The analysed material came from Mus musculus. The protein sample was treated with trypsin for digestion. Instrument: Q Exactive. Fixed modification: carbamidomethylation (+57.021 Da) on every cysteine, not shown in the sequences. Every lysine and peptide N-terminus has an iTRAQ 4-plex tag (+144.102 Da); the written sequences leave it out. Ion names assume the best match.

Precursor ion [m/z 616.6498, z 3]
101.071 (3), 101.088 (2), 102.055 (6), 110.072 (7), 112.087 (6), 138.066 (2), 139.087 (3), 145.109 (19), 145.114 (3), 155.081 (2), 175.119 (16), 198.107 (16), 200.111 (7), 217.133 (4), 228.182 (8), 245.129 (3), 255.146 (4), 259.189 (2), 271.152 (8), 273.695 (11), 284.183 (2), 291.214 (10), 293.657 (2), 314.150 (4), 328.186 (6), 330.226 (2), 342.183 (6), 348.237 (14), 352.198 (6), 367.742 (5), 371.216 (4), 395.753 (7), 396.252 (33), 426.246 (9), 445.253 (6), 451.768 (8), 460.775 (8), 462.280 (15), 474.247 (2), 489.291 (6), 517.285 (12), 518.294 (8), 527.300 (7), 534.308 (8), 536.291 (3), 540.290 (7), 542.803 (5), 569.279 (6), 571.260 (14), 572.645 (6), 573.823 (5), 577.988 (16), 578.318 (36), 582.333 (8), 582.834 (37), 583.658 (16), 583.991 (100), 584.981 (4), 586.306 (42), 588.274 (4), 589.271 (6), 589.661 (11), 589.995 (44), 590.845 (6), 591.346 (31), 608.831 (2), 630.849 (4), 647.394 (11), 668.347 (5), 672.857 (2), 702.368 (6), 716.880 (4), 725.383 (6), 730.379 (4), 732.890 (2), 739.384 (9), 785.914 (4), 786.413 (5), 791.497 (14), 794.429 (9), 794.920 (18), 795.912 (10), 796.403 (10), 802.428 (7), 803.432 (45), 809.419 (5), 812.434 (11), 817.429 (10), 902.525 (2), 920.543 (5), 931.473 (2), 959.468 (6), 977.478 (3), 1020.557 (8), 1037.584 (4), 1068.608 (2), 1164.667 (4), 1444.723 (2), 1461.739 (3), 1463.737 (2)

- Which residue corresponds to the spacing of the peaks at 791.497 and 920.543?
  The residue mass of glutamate (E) is 129.043, which matches the gap of 129.046.

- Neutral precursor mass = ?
  1846.928 Da, i.e. (m/z − 1.00728) × 3.

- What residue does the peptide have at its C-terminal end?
  Lysine, written K.

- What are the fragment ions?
  102.055 imm. E, 112.087 imm. R-17, 145.109 cleaved tag, 291.214 y1, 293.657 b4-98(2+), 330.226 y2-18, 342.183 b5-98(2+), 348.237 y2, 367.742 y4(2+), 371.216 b2-17, 396.252 y5(2+), 445.253 y3-17, 451.768 y6-18(2+), 460.775 y6(2+), 462.280 y3, 489.291 a3, 517.285 b3, 534.308 y7(2+), 573.823 y8-18(2+), 582.834 y8(2+), 583.991 precursor-98(3+), 586.306 b4-98, 725.383 y11-98(2+), 730.379 b11-98(2+), 791.497 y5, 817.429 internal-PFEGKN, 902.525 y6-18, 920.543 y6, 959.468 b7-98, 1164.667 y8

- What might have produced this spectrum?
  1. RSES[+79.9663]PFEGKNGK	99%

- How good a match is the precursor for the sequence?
  Error in ppm: -1.5 (calculated m/z 616.6507).

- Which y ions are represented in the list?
  y1, y2, y3, y4, y5, y6, y7 and y8.

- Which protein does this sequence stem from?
  Microtubule-associated protein 1B (Map1b, P14873), residues 1419 to 1430.

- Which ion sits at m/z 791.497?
  The identity of the m/z 791.497 peak is y5: the last 5 residues (GKNGK), charge 1+.